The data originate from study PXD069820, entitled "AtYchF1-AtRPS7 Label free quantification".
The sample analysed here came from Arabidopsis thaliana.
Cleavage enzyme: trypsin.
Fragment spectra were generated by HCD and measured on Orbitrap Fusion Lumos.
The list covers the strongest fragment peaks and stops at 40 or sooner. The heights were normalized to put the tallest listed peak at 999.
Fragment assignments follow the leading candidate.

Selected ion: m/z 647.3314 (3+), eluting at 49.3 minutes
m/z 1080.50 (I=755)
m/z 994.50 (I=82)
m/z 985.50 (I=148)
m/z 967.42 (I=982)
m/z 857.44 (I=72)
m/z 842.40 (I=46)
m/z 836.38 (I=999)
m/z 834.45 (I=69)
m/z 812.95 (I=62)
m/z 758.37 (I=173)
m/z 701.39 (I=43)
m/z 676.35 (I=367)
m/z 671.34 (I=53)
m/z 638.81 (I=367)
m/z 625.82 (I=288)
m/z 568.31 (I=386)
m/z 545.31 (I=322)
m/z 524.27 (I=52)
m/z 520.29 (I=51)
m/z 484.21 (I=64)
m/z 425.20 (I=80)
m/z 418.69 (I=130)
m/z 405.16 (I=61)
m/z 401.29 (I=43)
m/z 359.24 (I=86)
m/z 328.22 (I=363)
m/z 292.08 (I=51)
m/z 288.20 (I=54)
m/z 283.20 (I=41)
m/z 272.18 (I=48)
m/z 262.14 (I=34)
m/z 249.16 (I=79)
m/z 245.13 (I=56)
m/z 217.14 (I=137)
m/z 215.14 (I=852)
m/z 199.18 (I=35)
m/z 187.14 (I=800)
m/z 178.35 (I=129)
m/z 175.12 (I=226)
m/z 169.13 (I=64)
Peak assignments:
* 262.14 = y2 +DK
* 425.20 = y3 +Y
* 524.27 = y4 +V
* 671.34 = y5 +F
* 758.37 = y6 +S
* 857.44 = y7 +V
* 985.50 = y9 +GA
* 842.40 = b9
* 994.50 = b11-H2O
Call: VSVGQAQDGIGAVSFVYDK (confidence 90%)
Mods: none
Formula: C86H134N22O29
Error: +1.9 ppm
Intensity explained: 8%
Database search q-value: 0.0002
Probably mixed in: TLLMC[Carbamidomethyl]MGEALR (2+), giving y1 175.12, b2 215.14, y2 288.20, b3 328.22, y3 359.24, y5 545.31, y6 676.35, y7 836.38, y8 967.42, y9 1080.50